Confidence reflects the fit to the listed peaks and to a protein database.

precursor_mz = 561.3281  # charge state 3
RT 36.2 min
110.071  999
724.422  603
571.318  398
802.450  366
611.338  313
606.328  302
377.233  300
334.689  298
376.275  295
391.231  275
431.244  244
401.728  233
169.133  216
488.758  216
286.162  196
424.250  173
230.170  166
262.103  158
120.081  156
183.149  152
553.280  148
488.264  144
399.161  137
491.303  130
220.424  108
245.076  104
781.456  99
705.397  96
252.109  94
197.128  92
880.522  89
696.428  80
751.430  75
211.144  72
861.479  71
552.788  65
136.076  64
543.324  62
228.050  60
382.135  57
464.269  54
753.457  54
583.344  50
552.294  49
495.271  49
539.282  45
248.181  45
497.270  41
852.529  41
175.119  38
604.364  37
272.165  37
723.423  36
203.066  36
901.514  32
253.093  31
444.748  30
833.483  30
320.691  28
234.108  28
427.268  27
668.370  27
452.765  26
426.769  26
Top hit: [+229.1629]-GHFPIVPVDDK[+229.1629]
Certainty: very strong
Other contenders: none close
Modified residues: a TMT 6/10/11-plex tag on the N-terminus and a TMT 6/10/11-plex tag on K11; Formula: C73[13C]8H126N16[15N]2O20; Theoretical neutral mass: 1680.9605 Da; Precursor mass error: +1.2 ppm; Bonds covered: 9 of 10; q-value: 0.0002; From protein: Uncharacterized protein (DQK91_11965, A0A6P1ZFB2); Location: 49-59; Protein's organism: Oceanidesulfovibrio marinus; Observed mass: 1680.962 Da; Residues whose order the peaks leave open: G1-H2
Fragment assignments:
y1	376.275
y2	491.303
y3	606.328
y4	705.397
y5	802.450
y5^2	401.728
y6	901.514
b2	424.250
b3	571.318
b3^2	286.162
b4	668.370
b4^2	334.689
b5	781.456
b5^2	391.231
b6	880.522
a3	543.324
a5	753.457
a6	852.529
internal VP-CO	169.133
internal PI-CO	183.149
internal VP	197.128
internal PI	211.144
internal HFPI	495.271
immonium H	110.071
immonium F	120.081
tag ion	230.170

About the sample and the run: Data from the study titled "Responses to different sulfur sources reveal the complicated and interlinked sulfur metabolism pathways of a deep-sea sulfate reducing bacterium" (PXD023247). Sample from Oceanidesulfovibrio marinus. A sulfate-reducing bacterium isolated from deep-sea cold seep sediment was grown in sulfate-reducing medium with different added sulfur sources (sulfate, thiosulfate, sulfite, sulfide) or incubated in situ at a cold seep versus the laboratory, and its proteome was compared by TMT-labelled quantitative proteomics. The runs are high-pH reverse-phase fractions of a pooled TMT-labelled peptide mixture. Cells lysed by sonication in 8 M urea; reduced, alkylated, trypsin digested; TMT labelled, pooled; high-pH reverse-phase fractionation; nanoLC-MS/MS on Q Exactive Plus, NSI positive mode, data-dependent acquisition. Sample conditions: run type: fraction series; strain: CS1; material: cells. The sample was digested using trypsin. Mass spectrometer Q Exactive Plus, fragmentation HCD.